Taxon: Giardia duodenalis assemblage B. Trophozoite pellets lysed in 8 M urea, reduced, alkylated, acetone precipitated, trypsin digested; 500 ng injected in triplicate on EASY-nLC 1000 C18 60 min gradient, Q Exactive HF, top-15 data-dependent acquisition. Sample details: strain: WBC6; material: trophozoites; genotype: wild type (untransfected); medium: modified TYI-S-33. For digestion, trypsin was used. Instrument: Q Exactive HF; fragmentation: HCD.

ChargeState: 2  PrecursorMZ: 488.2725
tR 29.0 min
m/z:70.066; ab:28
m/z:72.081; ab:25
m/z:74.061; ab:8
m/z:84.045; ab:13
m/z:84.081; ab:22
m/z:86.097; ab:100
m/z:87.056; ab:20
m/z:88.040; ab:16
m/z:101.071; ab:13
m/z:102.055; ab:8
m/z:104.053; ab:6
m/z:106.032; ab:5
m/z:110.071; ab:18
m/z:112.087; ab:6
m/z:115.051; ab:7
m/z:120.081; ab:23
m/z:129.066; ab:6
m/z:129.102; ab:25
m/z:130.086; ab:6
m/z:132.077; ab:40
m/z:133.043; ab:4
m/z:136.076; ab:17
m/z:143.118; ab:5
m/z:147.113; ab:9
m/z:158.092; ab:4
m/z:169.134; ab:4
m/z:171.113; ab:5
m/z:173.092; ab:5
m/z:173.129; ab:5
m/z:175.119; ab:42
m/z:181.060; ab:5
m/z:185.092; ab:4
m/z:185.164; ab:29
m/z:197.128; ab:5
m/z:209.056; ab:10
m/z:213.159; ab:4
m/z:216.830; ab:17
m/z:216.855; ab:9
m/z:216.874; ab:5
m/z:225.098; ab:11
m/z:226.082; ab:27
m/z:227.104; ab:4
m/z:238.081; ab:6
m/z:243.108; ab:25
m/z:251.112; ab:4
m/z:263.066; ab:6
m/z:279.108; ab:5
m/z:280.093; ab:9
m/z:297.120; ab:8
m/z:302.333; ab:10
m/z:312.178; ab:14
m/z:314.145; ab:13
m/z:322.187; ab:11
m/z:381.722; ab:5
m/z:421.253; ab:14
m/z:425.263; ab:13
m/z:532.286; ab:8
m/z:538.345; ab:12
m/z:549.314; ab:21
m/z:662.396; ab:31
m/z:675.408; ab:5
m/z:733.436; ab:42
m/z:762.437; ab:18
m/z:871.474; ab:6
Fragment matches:
86.097 → imm L/I
175.119 → y(1)
733.436 → y(6)
662.396 → y(5)
226.082 → b(2)-NH3
243.108 → b(2)
72.081 → imm V
120.081 → imm F
549.314 → y(4)
87.056 → a(1)
421.253 → y(3)
84.045 → imm Q-NH3
314.145 → b(3)
101.071 → imm Q
322.187 → y(2)
225.098 → b(2)-H2O
297.120 → b(3)-NH3
532.286 → y(4)-NH3
112.087 → imm R-NH3
158.092 → y(1)-NH3
Top candidate: NQALQVFR, probability 99%
Mods: none
Precursor mass error: +0.7 ppm
Matched intensity: 50%
Cleavages seen: 6 of 7
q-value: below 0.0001
Protein match: pyruvate dehydrogenase (NADP(+)) (QR46_1528, A0A132NWP1)
Taxon: Giardia duodenalis
Observed mass: 974.530 Da